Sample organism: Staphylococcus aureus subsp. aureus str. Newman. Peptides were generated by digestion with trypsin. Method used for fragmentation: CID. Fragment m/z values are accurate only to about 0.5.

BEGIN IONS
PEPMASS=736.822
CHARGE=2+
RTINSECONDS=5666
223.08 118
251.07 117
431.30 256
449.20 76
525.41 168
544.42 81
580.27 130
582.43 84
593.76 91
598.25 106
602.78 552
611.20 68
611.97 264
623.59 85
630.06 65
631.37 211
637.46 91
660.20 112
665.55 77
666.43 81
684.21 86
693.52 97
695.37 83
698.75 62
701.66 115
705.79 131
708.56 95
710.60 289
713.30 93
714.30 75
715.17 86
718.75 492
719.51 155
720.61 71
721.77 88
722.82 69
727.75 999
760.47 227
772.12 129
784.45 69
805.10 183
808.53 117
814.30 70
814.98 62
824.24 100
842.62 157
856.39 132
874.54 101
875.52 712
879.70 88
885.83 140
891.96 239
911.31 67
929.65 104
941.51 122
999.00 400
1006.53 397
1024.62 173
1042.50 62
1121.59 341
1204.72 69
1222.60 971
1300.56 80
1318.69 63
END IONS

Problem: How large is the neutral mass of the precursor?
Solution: In daltons, 1471.629, from (m/z − 1.00728) × 2.

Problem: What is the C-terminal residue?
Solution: Lysine, written K.

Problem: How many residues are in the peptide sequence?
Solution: It contains 12 residues.

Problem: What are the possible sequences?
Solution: SYTDMDESIFEK[+8.0142]
Match confidence: 99%

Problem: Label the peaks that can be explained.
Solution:
ion	m/z
y3 +FEK[+8.0142]	431.30
y4 +I	544.42
y5 +S	631.37
y6 +E	760.47
y7 +D	875.52
y8 +M	1006.53
y9 +D	1121.59
y10 +T	1222.60
y10 2+	611.97
y11 2+ +Y	693.52
b2 +SY	251.07
b5 +TDM	598.25
b6 +D	713.30
b9 +ESI	1042.50
b11 +FE	1318.69
y10-H2O	1204.72
b4-H2O	449.20
b5-H2O	580.27
b6-H2O	695.37
b7-H2O	824.24
b8-H2O	911.31
b11-H2O	1300.56
a2	223.08
a7	814.30
parent-H2O 2+	727.75

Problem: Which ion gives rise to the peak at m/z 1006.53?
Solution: It is y8 at m/z 1006.53: the last 8 residues (MDESIFEK), charge 1+.

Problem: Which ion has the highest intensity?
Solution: Ion: parent-H2O 2+. m/z: 727.75. Corresponds to the whole peptide after loss of water.